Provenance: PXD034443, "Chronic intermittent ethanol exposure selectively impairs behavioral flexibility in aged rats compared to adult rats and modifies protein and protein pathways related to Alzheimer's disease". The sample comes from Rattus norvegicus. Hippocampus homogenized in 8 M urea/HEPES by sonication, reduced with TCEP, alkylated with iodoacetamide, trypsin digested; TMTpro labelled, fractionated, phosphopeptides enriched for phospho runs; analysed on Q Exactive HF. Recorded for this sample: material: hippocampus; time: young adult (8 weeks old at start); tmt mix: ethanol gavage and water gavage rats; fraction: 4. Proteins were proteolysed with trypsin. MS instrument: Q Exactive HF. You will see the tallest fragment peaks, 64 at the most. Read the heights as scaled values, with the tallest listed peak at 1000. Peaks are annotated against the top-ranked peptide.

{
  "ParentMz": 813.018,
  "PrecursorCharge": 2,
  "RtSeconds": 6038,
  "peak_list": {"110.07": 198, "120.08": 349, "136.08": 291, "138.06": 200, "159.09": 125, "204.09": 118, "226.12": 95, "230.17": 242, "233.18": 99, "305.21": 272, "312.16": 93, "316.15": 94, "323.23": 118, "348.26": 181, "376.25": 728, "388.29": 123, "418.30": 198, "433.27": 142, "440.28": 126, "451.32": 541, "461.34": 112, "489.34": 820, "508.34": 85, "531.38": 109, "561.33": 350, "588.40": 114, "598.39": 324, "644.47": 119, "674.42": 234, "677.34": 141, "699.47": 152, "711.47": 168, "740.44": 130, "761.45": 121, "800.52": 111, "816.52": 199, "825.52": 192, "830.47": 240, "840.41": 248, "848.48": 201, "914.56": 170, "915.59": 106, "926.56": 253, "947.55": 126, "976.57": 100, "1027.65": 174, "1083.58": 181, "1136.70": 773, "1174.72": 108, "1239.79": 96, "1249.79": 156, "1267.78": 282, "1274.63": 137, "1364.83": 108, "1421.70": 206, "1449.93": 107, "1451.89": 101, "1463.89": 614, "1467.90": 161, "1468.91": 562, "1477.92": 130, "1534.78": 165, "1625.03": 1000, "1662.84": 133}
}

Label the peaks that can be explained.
[(451.32, "y1 +K[TMTpro]"), (598.39, "y2 +F"), (711.47, "y3 +L"), (825.52, "y4 +N"), (926.56, "y5 +T"), (1136.70, "y7 +PL"), (1249.79, "y8 +L"), (376.25, "b1 +[TMTpro]-A"), (489.34, "b2 +L"), (699.47, "b4 +PL"), (800.52, "b5 +T"), (914.56, "b6 +N"), (1027.65, "b7 +L"), (1174.72, "b8 +F"), (348.26, "a1"), (461.34, "a2"), (1625.03, "precursor"), (120.08, "Imm-F"), (305.21, "tag ion")]

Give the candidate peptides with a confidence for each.
[TMTpro]-ALPLTNLFK[TMTpro]
Probability: 0.99

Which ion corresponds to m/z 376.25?
The peak at m/z 376.25 comes from b1, that is, the first residue (A), charge 1+.

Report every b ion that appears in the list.
b1, b2, b4, b5, b6, b7 and b8.